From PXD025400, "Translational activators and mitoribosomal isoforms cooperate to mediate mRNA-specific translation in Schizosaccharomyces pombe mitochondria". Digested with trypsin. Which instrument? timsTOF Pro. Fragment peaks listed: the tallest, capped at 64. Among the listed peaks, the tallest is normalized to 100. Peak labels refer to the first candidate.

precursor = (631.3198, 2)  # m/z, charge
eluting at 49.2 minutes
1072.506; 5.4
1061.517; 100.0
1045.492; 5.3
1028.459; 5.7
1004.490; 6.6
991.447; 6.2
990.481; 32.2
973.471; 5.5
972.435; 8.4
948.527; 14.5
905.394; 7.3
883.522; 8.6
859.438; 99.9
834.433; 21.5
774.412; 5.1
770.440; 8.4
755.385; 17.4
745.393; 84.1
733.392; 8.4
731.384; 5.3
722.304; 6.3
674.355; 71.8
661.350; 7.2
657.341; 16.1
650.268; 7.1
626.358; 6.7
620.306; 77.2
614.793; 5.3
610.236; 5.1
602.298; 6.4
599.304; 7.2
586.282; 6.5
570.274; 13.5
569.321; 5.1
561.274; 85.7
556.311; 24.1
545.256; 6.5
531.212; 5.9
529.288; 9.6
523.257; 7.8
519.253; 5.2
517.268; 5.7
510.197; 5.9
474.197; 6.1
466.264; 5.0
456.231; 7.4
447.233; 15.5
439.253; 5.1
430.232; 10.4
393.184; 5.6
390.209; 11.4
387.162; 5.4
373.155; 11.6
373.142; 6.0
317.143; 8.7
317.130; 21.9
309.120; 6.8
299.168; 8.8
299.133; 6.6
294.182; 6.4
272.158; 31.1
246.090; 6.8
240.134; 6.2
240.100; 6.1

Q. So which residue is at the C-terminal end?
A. Arginine, symbol R.

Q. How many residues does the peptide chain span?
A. Residue count: 12.

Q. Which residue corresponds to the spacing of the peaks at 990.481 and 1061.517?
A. Subtraction gives 71.036, which matches the residue mass of alanine (A) (71.037).

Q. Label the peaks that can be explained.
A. {"246.090": "internal MN", "272.158": "b3", "317.130": "internal AMN", "387.162": "internal NGQS", "390.209": "y3", "447.233": "y4", "561.274": "y5", "570.274": "b6-H2O", "657.341": "y6-NH3", "674.355": "y6", "745.393": "y7", "859.438": "y8", "990.481": "y9", "1061.517": "y10"}

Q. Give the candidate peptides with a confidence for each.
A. {"SIAMNALNGQSR": "high"}